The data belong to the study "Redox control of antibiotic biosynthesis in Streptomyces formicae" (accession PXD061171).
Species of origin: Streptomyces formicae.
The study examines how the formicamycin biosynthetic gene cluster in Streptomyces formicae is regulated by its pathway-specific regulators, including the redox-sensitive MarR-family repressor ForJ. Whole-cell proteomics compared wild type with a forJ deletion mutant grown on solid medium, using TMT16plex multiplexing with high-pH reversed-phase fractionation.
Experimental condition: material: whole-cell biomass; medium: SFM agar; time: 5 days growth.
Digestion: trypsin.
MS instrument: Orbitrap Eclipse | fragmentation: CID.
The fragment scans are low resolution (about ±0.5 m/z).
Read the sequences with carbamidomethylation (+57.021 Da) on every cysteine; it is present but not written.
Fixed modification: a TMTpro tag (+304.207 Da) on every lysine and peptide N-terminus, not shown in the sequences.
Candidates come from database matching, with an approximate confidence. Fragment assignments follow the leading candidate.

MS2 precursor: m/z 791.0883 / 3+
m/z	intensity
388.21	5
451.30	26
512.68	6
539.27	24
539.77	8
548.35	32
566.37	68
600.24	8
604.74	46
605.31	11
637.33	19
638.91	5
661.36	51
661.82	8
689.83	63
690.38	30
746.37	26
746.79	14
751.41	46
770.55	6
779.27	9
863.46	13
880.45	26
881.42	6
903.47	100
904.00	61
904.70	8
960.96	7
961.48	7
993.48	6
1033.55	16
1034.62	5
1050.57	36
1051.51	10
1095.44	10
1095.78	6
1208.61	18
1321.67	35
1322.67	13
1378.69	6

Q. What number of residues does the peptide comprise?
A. 17 residues in total.

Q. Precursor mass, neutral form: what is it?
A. 2370.243 Da, obtained as 3 × (m/z − 1.00728).

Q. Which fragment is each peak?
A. y1 +K 451.30; y2 +D 566.37; y3 +A 637.33; y4 +N 751.41; y5 +E 880.45; y6 +L 993.48; y7 +G 1050.57; y9^2+ +LI 638.91; b7^2+ 512.68; b8 +A 1095.44; b8^2+ 548.35; b9 +L 1208.61; b9^2+ 604.74; b10 +I 1321.67; b10^2+ 661.36; b11 +G 1378.69; b11^2+ 689.83; b12^2+ +L 746.37; b15^2+ +ENA 903.47; y5-17 863.46; y7-17 1033.55; b8-18^2+ 539.27; y5 iso1 881.42; y7-17 iso1 1034.62; y7 iso1 1051.51; b10 iso1 1322.67

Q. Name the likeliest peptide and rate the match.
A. ETEGTDSALIGLENADK (confident)